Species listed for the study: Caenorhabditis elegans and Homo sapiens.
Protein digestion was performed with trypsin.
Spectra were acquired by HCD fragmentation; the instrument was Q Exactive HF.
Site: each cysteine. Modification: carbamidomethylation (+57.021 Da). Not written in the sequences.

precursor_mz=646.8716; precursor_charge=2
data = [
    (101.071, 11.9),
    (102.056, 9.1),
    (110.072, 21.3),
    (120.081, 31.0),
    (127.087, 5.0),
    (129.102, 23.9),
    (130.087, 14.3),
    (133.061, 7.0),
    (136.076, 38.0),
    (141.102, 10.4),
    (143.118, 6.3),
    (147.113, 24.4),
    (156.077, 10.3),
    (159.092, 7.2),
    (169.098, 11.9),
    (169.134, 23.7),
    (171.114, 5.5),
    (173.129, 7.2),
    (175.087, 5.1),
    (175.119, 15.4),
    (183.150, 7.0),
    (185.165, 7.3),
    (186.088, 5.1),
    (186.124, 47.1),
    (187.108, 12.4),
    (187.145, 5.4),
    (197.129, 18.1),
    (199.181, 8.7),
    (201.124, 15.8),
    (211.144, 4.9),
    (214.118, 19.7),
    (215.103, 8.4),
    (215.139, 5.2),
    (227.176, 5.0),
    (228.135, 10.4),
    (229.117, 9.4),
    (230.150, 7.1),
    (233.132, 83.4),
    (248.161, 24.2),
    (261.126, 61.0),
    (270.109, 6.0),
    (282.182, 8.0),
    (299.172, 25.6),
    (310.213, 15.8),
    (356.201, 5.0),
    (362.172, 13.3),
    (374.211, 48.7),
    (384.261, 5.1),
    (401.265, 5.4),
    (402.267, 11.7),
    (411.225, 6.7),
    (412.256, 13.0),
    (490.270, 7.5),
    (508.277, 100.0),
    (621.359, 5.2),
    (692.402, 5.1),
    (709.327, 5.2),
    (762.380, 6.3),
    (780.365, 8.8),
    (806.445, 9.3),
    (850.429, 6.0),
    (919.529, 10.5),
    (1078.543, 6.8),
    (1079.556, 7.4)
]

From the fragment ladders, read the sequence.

Charge 2+ and m/z 646.8716 put the neutral mass of the precursor at 1291.729 Da.

Starting from water plus a proton (19.018), the y series reads from the C-terminus:
y1 147.113: +128.095 = K
y2 248.161: +101.048 = T
y3 411.225: +163.064 = Y
y4 508.277: +97.052 = P
y5 621.359: +113.082 = L/I
y6 692.402: +71.043 = A
y7 806.445: +114.043 = N
y8 919.529: +113.084 = L/I
The gap from the last y ion to the whole peptide (MH+) is 373.21, which corresponds to a stretch of undetermined residues

b-ion series, N-terminus onward, starting at 1.007 (a proton):
b2 261.126: +260.119 = a gap, perhaps L/I + M(+15.99), or P + Y
b3 374.211: +113.085 = L/I

That gives (260.119 Da)LLNALPYTK; these steps do not settle the rest. Mass does not tell L from I, so L stands for either.

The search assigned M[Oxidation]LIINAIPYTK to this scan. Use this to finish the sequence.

M[Oxidation]L weighs 260.119, for the gap of 260.119.
Peptide mass: 1291.721 Da (calculated).

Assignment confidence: 0.99
Fragment annotation: 508.277 = y4 | 233.132 = a2 | 261.126 = b2 | 374.211 = b3 | 136.076 = immonium Y | 299.172 = int. INA | 147.113 = y1 | 248.161 = y2 | 129.102 = y1-H2O | 197.129 = b2-CH4SO | 310.213 = b3-CH4SO | 130.087 = y1-NH3 | 362.172 = int. PYT | 412.256 = int. IINA | 919.529 = y8 | 228.135 = int. IN | 806.445 = y7 | 199.181 = int. LI-CO | 282.182 = int. AIP | 490.270 = y4-H2O | 230.150 = y2-H2O | 183.150 = int. IP-CO | 411.225 = y3 | 621.359 = y5 | 186.088 = int. NA | 692.402 = y6 | 227.176 = int. LI | 356.201 = b3-H2O | 211.144 = int. IP